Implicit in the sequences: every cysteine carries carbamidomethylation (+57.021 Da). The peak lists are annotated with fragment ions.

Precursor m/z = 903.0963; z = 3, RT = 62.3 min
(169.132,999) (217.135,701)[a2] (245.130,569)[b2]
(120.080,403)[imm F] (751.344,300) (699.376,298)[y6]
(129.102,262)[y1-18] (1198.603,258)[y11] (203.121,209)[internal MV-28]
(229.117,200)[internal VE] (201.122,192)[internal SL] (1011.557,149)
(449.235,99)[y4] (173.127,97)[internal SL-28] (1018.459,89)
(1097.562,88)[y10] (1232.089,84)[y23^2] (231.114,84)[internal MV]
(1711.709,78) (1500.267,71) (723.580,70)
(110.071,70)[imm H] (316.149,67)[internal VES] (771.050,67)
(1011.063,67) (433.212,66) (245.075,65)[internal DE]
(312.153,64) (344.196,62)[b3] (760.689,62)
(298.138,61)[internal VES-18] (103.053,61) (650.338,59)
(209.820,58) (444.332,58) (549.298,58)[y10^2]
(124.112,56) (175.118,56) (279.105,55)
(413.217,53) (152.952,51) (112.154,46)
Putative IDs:
- LMVESLDESGSDFVTGNVQHINSTK (0.90)
Modifications: none
Formula: C114H183N31O43S
Theoretical neutral mass: 2706.2807 Da
Intensity explained: 60%
Backbone bonds with an ion: 6 of 24
From protein: Glycosyltransferase (SCO2590, Q8CJZ1)
Protein positions: 104-128
Protein's organism: Streptomyces coelicolor

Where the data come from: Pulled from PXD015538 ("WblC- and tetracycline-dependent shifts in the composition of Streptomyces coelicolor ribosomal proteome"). The sample was obtained from Streptomyces coelicolor A3(2). Conditions of this sample: strain: A3(2); material: 70S ribosome fraction; genotype: wild type; treatment: untreated. Enzyme used for proteolysis: trypsin. Setup: Q Exactive, HCD.